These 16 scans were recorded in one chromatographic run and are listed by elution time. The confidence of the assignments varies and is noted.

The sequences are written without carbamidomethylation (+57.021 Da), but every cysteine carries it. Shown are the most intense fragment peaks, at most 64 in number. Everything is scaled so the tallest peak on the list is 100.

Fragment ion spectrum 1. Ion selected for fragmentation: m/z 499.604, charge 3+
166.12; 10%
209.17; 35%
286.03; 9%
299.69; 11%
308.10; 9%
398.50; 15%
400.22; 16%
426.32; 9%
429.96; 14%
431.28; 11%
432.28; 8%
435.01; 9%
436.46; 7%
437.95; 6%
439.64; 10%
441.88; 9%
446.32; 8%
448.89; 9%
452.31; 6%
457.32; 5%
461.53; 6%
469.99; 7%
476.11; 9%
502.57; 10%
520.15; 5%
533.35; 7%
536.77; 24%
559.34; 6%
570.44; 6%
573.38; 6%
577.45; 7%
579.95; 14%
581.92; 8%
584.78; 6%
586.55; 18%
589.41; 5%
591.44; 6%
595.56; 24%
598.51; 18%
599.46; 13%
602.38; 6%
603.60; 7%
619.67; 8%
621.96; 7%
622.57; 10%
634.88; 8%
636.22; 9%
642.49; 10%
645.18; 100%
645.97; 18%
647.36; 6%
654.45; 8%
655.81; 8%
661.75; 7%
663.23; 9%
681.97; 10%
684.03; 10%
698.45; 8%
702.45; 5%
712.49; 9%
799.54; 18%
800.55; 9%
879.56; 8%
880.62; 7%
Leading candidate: AHVS[+27.9949]FKPTVAQQR
Assignment confidence: 85%
Could also be: n/a
PTMs: formylation on S4; Intensity explained: 40%; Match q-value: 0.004; Measured neutral mass: 1495.790 Da
Identified fragments: {"209.17": "b_2", "308.10": "b_3", "398.50": "b_7²⁺", "400.22": "y_7²⁺", "431.28": "y_3", "441.88": "b_12³⁺", "448.89": "b_8²⁺", "476.11": "y_12³⁺", "502.57": "y_4", "570.44": "b_5", "595.56": "y_10²⁺", "645.18": "y_11²⁺", "698.45": "b_6", "702.45": "y_6", "799.54": "y_7", "800.55": "y_7 iso1"}

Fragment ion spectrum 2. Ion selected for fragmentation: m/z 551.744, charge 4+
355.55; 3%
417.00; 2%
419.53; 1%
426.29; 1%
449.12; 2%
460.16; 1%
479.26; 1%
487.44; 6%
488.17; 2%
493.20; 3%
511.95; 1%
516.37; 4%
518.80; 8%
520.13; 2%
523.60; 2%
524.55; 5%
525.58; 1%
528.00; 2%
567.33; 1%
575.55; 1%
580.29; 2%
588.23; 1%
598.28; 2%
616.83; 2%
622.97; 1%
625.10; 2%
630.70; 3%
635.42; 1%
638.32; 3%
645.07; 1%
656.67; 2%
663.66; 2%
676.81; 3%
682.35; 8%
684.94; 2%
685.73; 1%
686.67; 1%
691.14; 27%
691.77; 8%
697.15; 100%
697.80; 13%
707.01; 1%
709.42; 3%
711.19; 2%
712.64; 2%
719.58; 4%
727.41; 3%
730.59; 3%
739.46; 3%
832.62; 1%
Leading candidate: none found
Measured neutral mass: 2202.947 Da

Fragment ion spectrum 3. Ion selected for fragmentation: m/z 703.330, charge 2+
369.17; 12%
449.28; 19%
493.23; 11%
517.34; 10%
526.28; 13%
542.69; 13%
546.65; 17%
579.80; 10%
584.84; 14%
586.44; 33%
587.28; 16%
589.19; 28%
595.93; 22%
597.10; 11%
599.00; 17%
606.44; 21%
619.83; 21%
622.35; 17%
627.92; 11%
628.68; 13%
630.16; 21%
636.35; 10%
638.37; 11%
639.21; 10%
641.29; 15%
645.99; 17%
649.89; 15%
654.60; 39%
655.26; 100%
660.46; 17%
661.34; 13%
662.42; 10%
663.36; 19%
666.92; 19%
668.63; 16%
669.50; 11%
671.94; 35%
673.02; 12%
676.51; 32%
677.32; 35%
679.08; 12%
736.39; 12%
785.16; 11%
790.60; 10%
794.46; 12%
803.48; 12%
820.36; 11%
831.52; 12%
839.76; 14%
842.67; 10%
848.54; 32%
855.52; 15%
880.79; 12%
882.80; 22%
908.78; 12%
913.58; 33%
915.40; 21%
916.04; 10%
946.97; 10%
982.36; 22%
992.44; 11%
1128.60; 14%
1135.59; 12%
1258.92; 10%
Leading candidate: DYTLNNVHACAK
Assignment confidence: 60%
Could also be: n/a
Measured neutral mass: 1404.645 Da
Identified fragments: {"449.28": "y_4", "493.23": "b_4", "586.44": "y_5", "587.28": "y_5 iso1", "645.99": "y_11²⁺", "803.48": "b_7-NH3", "820.36": "b_7", "913.58": "y_8"}

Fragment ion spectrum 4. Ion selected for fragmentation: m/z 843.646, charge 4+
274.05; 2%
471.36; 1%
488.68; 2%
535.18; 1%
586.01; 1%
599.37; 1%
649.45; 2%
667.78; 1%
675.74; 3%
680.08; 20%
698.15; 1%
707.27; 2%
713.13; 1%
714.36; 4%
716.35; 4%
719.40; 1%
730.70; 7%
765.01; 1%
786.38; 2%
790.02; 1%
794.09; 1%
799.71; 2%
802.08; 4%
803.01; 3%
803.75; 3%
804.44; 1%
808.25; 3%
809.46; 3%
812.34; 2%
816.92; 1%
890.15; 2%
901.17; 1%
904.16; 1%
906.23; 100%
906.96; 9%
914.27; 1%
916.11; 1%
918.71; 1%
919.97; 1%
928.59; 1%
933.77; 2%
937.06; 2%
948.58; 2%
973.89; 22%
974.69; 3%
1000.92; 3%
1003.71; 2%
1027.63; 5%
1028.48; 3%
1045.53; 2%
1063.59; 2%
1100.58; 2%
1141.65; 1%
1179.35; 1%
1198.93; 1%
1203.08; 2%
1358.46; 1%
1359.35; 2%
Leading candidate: no confident match
Measured neutral mass: 3370.555 Da

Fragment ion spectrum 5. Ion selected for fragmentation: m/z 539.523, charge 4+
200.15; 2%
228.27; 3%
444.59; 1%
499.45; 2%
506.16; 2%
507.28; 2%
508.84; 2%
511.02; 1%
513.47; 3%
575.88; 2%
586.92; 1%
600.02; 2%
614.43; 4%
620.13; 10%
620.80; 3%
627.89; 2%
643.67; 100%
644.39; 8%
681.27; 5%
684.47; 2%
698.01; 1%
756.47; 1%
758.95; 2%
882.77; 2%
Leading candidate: IADVTSGLIGGEDGRVYVYNG
Assignment confidence: 60%
Could also be: n/a
Measured neutral mass: 2154.063 Da
Identified fragments: {"643.67": "b_14²⁺ or y_12²⁺", "644.39": "b_7"}

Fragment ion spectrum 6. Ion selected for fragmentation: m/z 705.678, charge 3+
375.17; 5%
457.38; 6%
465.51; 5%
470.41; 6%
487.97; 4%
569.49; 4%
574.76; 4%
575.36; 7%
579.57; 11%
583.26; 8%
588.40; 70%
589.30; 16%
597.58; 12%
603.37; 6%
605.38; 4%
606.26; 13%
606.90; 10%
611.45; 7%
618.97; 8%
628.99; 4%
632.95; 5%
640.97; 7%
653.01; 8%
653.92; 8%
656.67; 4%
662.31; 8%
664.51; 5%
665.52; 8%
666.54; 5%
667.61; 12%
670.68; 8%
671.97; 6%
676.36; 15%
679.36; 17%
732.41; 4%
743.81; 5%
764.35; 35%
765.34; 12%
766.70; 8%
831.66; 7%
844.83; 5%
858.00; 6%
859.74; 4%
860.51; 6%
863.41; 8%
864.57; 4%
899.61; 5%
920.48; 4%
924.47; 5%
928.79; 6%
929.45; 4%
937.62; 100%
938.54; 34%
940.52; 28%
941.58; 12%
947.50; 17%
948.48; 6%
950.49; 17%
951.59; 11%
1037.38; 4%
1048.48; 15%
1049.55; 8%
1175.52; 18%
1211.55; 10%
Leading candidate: LKPDNQPFPQSVSESCPGK
Assignment confidence: 90%
Could also be: n/a
PTMs: only the fixed ones; Intensity explained: 52%; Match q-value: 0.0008; Measured neutral mass: 2114.012 Da
Identified fragments: {"588.40": "y_11²⁺", "667.61": "b_12-H2O²⁺", "676.36": "b_12²⁺", "679.36": "b_6-NH3", "764.35": "y_7", "765.34": "y_7 iso1", "831.66": "y_15²⁺", "863.41": "y_8", "864.57": "y_8 iso1", "937.62": "y_17²⁺", "940.52": "b_8", "941.58": "b_8 iso1", "947.50": "b_17-H2O²⁺", "950.49": "y_9", "951.59": "y_9 iso1", "1175.52": "y_11"}

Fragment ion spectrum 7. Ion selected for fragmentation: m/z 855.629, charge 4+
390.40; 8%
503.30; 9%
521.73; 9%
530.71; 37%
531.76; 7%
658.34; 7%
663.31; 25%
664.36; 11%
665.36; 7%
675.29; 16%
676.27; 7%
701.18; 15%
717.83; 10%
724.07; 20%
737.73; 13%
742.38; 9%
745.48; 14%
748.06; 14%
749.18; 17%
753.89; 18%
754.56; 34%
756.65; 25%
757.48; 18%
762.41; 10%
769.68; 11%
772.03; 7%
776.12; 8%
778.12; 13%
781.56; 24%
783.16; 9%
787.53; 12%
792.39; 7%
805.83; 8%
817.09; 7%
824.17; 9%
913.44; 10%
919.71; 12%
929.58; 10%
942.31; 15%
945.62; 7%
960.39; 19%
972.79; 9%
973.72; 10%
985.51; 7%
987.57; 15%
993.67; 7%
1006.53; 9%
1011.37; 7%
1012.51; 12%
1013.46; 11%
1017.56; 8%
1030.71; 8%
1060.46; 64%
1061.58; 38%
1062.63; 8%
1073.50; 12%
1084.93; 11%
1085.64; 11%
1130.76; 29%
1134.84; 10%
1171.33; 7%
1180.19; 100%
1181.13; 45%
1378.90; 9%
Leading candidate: ANKQVCTDINECETGQHNCVPNSVCINTR at M+1
Assignment confidence: 70%
Could also be: ANKQVCTDINECETGQHN[+0.9840]CVPNSVCINTR - 10%
A deamidated peptide is hard to tell from a heavier isotope of the unmodified one.
Measured neutral mass: 3418.487 Da (M+1 peak)
Identified fragments (best match): {"390.40": "y_3", "503.30": "y_4", "530.71": "y_9²⁺", "663.31": "y_5", "664.36": "y_5 iso1", "701.18": "b_6", "762.41": "y_6", "1012.51": "b_9-H2O", "1060.46": "y_9", "1061.58": "y_9 iso1", "1073.50": "y_18²⁺", "1130.76": "b_19²⁺", "1180.19": "b_20²⁺", "1378.90": "b_24²⁺"}

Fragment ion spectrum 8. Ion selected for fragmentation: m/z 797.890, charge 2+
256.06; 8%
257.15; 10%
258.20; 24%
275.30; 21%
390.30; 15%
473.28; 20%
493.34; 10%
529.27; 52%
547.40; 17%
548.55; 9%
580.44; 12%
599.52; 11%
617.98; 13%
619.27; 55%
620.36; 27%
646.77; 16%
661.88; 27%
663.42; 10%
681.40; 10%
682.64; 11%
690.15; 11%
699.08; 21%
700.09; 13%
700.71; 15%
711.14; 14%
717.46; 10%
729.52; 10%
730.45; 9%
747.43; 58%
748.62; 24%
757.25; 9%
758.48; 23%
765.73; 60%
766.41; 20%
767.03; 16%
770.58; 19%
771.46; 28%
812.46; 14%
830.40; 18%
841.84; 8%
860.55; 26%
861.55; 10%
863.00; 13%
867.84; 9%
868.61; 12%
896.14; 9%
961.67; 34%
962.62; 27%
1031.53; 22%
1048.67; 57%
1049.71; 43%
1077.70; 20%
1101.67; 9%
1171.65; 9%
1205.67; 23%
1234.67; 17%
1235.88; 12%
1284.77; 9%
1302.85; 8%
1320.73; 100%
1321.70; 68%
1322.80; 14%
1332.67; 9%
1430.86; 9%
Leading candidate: [+27.9949]-STGSWSTLKTQDQK
Assignment confidence: 85%
Could also be: n/a
PTMs: formylation on the N-terminus; Intensity explained: 51%; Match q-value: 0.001; Measured neutral mass: 1593.765 Da
Identified fragments: {"258.20": "y_2-NH3", "275.30": "y_2", "390.30": "y_3", "529.27": "b_5-H2O", "547.40": "b_5", "617.98": "y_10²⁺", "619.27": "y_5", "620.36": "y_5 iso1", "690.15": "y_12²⁺", "717.46": "b_7-H2O", "729.52": "y_6-H2O", "747.43": "y_6", "748.62": "y_6 iso1", "830.40": "b_8-H2O", "860.55": "y_7", "861.55": "y_7 iso1", "961.67": "y_8", "1048.67": "y_9", "1049.71": "y_9 iso1", "1077.70": "b_10", "1205.67": "b_11", "1234.67": "y_10", "1320.73": "b_12"}

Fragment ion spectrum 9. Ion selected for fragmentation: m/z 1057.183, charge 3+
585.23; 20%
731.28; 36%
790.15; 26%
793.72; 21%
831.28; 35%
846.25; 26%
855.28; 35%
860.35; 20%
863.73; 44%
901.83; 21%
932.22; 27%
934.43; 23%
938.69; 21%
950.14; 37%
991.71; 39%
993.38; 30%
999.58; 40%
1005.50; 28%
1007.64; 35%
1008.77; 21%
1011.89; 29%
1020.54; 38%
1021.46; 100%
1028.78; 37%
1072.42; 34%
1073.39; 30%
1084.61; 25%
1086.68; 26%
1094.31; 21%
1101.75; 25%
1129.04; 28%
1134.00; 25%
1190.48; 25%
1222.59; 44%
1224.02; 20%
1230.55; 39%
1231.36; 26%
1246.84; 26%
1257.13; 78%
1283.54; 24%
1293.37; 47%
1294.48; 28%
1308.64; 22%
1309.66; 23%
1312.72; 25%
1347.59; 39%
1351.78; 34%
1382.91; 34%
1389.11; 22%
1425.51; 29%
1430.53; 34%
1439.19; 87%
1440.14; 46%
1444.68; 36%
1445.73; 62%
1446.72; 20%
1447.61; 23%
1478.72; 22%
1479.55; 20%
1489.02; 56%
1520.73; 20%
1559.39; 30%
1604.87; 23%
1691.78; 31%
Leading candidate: no reliable match
Measured neutral mass: 3168.527 Da

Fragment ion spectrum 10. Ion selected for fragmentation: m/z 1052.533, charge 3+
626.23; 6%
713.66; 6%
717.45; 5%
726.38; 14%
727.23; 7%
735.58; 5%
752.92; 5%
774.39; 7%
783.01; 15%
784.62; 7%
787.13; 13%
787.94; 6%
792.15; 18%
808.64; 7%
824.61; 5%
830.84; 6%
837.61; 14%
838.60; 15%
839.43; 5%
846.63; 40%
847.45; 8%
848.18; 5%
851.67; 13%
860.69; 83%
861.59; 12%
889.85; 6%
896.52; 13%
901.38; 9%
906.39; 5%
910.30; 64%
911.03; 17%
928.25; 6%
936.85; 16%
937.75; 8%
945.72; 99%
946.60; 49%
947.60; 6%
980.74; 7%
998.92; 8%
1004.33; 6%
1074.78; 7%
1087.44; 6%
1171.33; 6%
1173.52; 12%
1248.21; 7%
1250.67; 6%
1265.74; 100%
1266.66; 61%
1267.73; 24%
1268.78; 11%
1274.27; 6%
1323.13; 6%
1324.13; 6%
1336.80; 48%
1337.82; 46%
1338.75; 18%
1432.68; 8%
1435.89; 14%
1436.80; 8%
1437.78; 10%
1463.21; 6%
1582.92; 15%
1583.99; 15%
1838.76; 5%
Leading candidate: FLQEQGHRAEATTLHVAPQGTAMAVSTFR at M+1
Assignment confidence: 80%
Could also be: n/a
Measured neutral mass: 3154.577 Da (M+1 peak)
Identified fragments: {"735.58": "b_13²⁺", "783.01": "b_14-H2O²⁺", "787.13": "y_15²⁺", "792.15": "b_14²⁺", "851.67": "b_15-H2O²⁺", "860.69": "b_15²⁺", "901.38": "b_16-H2O²⁺ or b_16-NH3²⁺", "910.30": "b_16²⁺", "936.85": "b_17-H2O²⁺", "945.72": "b_17²⁺", "1250.67": "b_11-NH3", "1265.74": "y_12", "1266.66": "y_12 iso1", "1336.80": "y_13", "1337.82": "y_13 iso1", "1435.89": "y_14", "1436.80": "y_14 iso1", "1582.92": "b_14", "1583.99": "b_14 iso1"}

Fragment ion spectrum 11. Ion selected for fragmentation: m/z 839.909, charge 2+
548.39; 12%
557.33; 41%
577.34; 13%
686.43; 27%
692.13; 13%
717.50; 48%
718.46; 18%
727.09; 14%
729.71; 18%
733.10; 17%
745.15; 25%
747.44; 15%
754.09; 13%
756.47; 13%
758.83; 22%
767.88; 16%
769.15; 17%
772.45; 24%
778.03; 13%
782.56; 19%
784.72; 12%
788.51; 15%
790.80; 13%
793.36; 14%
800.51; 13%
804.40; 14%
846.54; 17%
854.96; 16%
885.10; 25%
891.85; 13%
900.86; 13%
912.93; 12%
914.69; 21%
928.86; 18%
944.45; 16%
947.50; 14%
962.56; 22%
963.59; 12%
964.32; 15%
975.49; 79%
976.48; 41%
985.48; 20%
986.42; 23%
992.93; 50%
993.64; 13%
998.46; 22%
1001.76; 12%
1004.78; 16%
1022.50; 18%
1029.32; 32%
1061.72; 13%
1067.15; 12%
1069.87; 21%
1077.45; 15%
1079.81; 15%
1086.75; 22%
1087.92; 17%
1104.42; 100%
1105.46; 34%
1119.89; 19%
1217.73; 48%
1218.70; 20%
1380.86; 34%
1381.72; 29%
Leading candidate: [+27.9949]-AKAYLEEECPATLR
Assignment confidence: 60%
Could also be: AK[+27.9949]AYLEEECPATLR - 25%
Positional isomers that this scan does not fully resolve.
Measured neutral mass: 1677.803 Da
Identified fragments (best match): {"557.33": "y_5", "686.43": "b_6-H2O", "717.50": "y_6", "718.46": "y_6 iso1", "846.54": "y_7", "944.45": "b_8-H2O", "962.56": "b_8", "963.59": "b_8 iso1", "975.49": "y_8", "976.48": "y_8 iso1", "1104.42": "y_9", "1105.46": "y_9 iso1", "1217.73": "y_10", "1218.70": "y_10 iso1", "1380.86": "y_11", "1381.72": "y_11 iso1"}

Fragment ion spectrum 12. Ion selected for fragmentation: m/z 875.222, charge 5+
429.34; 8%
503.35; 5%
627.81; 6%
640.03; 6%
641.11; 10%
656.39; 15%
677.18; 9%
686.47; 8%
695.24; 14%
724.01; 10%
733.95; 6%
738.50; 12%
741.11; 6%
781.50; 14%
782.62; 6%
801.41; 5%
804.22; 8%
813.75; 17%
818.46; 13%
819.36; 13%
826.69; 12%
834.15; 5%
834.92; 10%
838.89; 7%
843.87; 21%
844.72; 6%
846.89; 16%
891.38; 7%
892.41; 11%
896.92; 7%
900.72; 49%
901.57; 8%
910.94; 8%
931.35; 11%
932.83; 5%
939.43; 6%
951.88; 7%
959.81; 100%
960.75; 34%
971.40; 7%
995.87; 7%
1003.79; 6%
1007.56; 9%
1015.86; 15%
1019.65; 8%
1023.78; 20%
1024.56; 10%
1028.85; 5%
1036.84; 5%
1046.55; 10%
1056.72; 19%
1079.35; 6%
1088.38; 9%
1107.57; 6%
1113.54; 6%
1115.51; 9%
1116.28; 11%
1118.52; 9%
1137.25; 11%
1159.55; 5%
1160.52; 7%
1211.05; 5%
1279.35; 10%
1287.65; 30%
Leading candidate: TPFVTHPGYDTGN[+0.9840]GIQLPGTSGQQPSVGQQMIFEEHGFRR
Assignment confidence: 15%
Could also be: TPFVTHPGYDTGNGIQLPGTSGQQPSVGQQ[+0.9840]MIFEEHGFRR - 10%; TPFVTHPGYDTGNGIQLPGTSGQQPSVGQ[+0.9840]QMIFEEHGFRR - 10%
Positional isomers that this scan does not fully resolve.
Measured neutral mass: 4371.074 Da
Identified fragments (best match): {"801.41": "y_6", "843.87": "b_16²⁺", "900.72": "b_17²⁺", "910.94": "y_15²⁺", "959.81": "y_16²⁺", "1023.78": "y_17²⁺", "1115.51": "b_10", "1116.28": "y_19²⁺", "1159.55": "y_20²⁺"}

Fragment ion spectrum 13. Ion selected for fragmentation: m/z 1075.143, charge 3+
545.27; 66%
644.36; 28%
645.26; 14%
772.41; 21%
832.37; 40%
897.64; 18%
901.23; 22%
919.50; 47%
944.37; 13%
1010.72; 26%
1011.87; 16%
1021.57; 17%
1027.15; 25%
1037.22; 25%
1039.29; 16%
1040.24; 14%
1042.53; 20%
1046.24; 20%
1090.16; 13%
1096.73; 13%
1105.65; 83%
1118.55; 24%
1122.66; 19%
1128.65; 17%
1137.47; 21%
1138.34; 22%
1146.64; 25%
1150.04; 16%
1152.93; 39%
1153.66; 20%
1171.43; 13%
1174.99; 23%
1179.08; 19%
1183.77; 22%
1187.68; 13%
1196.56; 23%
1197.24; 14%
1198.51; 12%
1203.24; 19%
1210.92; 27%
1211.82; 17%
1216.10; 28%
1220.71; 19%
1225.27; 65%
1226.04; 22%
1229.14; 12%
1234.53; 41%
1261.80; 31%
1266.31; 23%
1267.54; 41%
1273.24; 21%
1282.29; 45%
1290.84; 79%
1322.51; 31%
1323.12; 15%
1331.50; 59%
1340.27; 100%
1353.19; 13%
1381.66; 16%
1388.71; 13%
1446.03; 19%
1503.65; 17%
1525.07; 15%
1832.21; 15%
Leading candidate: CSSNLVLTGSSERECQGN[-17.0265]GVWSGTEPICR
Assignment confidence: 45%
Could also be: CSSNLVLTGSSERECQ[-17.0265]GNGVWSGTEPICR - 25%
Positional isomers that this scan does not fully resolve.
Measured neutral mass: 3222.407 Da
Identified fragments (best match): {"545.27": "y_4", "644.36": "b_6-NH3", "645.26": "b_6-NH3 iso1", "772.41": "y_14²⁺", "832.37": "y_7", "919.50": "y_8", "1010.72": "b_19²⁺", "1105.65": "y_9", "1146.64": "y_20²⁺", "1152.93": "b_21²⁺", "1174.99": "y_21²⁺", "1187.68": "b_22-H2O²⁺ or y_10-NH3", "1196.56": "b_22²⁺", "1216.10": "b_23-H2O²⁺", "1225.27": "b_23²⁺", "1261.80": "y_11", "1273.24": "y_23-H2O²⁺", "1282.29": "y_23²⁺", "1331.50": "y_24²⁺ or b_25-H2O²⁺", "1340.27": "b_25²⁺", "1525.07": "b_28²⁺"}

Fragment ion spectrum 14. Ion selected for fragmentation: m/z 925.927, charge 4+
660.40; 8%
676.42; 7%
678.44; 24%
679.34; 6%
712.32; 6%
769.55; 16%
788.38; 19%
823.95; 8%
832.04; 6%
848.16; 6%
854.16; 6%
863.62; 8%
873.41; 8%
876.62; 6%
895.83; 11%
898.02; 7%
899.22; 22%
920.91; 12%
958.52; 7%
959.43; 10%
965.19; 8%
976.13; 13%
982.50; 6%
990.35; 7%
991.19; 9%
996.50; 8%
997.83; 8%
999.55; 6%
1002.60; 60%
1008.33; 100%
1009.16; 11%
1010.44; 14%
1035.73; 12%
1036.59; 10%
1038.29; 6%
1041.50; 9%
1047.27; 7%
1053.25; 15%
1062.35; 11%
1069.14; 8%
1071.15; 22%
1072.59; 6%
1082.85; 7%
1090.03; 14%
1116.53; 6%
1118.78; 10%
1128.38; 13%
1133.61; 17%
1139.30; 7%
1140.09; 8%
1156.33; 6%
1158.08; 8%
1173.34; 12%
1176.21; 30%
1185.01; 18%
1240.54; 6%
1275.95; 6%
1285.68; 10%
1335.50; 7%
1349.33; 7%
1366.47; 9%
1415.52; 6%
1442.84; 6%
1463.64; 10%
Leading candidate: ADKTYVPPPFSQDLFTFHADMCQSQNEELQR at M+1
Assignment confidence: 80%
Could also be: ADKTYVPPPFSQ[+0.9840]DLFTFHADMCQSQNEELQR - 5%
Measured neutral mass: 3699.679 Da (M+1 peak)
Identified fragments (best match): {"660.40": "b_6-H2O", "678.44": "b_6", "679.34": "b_6 iso1", "769.55": "y_12²⁺", "788.38": "y_6", "854.16": "b_15²⁺", "873.41": "y_14²⁺", "976.13": "y_24³⁺", "1008.33": "y_25³⁺", "1041.50": "y_26³⁺", "1071.15": "y_17²⁺", "1116.53": "b_10", "1176.21": "b_30³⁺ or y_19-H2O²⁺", "1185.01": "y_19²⁺", "1349.33": "b_23²⁺", "1366.47": "y_22²⁺", "1463.64": "y_24²⁺"}

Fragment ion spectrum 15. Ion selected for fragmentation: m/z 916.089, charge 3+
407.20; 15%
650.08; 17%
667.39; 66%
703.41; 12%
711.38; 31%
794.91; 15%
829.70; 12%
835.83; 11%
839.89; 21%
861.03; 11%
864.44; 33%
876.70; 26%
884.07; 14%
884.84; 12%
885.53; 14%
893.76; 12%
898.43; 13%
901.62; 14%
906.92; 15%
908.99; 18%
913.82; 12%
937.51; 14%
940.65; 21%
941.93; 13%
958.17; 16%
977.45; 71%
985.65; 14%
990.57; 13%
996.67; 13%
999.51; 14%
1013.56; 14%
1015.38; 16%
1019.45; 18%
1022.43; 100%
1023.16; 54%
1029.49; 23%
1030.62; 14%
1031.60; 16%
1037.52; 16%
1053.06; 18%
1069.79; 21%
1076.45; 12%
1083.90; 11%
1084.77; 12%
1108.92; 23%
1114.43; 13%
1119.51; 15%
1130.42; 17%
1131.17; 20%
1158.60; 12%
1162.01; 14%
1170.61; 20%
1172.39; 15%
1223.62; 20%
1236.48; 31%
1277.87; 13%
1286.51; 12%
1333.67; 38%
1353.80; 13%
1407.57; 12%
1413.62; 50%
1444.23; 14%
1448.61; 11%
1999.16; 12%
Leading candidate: N[+0.9840]GQWSEPPKCLDPCVISQEIMEK
Assignment confidence: 90%
Could also be: NGQ[+0.9840]WSEPPKCLDPCVISQEIMEK - 5%
Positional isomers that this scan does not fully resolve.
PTMs: deamidation on N1; Intensity explained: 45%; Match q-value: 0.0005; Measured neutral mass: 2745.245 Da
Identified fragments (best match): {"407.20": "y_3", "667.39": "y_11²⁺", "703.41": "b_6", "835.83": "b_14²⁺", "864.44": "y_7", "885.53": "b_15²⁺", "941.93": "b_16²⁺", "977.45": "y_8", "985.65": "b_17²⁺", "1013.56": "y_17-H2O²⁺", "1022.43": "y_17²⁺", "1076.45": "y_9", "1114.43": "b_19²⁺", "1130.42": "y_19²⁺", "1162.01": "b_20-NH3²⁺ or b_20-H2O²⁺", "1170.61": "b_20²⁺", "1223.62": "y_20²⁺", "1236.48": "y_10 or b_21²⁺", "1333.67": "y_11", "1413.62": "b_12", "1448.61": "y_12"}

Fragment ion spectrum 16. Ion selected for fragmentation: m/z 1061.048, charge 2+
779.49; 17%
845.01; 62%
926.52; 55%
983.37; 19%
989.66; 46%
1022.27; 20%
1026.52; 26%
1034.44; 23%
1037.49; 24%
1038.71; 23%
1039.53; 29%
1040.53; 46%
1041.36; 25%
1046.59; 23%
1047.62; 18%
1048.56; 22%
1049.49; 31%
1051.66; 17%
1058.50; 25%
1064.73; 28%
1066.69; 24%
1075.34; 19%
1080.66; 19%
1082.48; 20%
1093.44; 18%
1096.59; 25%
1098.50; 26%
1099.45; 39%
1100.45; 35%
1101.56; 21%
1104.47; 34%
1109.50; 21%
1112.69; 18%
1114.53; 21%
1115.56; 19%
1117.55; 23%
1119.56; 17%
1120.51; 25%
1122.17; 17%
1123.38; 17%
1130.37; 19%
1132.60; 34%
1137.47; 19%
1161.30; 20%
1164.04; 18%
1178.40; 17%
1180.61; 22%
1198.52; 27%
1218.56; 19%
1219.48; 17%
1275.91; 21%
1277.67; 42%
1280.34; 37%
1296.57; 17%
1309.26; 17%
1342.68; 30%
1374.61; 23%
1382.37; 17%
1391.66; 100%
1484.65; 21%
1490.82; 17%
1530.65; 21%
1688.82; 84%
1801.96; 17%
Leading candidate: none found
Measured neutral mass: 2120.081 Da

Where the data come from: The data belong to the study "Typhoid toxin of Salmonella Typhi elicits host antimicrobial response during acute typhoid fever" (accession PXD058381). The material is from Homo sapiens. Plasma proteomics of human participants challenged with wild-type toxigenic or toxin-negative Salmonella Typhi, compared with uninfected baseline samples. The study asks which host proteins are released in response to typhoid toxin during bacteraemia. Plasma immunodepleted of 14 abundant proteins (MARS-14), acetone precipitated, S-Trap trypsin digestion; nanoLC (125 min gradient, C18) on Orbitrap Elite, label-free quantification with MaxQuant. Recorded for this sample: material: blood plasma, immunodepleted of 14 abundant proteins. The digest was prepared with trypsin. Spectra were recorded on LTQ Orbitrap Elite using CID fragmentation. Fragment tolerance: 0.5 m/z.